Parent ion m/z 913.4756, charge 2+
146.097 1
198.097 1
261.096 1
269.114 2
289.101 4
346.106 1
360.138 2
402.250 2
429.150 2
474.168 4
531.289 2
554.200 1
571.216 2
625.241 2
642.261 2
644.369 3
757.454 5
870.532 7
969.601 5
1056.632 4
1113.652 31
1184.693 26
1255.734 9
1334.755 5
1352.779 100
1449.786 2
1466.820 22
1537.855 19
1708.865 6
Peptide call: [Carbamidomethyl]-AC[Carbamidomethyl]ANPAAGSVILLENLR
How sure: moderate, 80%
Other contenders: none close
Peak assignments: a2 = 261.096 | y3 = 402.250 | b4 = 474.168 | y4 = 531.289 | b5-NH3 = 554.200 | b5 = 571.216 | b6-NH3 = 625.241 | b6 = 642.261 | y5 = 644.369 | y6 = 757.454 | y7 = 870.532 | y8 = 969.601 | y9 = 1056.632 | y10 = 1113.652 | y11 = 1184.693 | y12 = 1255.734 | y13-H2O = 1334.755 | y13 = 1352.779 | y14-NH3 = 1449.786 | y14 = 1466.820 | y15 = 1537.855

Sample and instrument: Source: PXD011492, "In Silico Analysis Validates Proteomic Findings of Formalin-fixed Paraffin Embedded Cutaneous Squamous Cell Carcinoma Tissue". The sample was obtained from Homo sapiens. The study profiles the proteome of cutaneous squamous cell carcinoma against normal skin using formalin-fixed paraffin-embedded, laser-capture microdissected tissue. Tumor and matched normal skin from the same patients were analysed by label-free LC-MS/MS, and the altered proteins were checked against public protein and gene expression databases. The sample: material: skin tissue, formalin-fixed paraffin-embedded, laser-capture microdissected; clinical group: cutaneous squamous cell carcinoma tumor. Protein digestion was performed with trypsin. Source instrument: LTQ Orbitrap.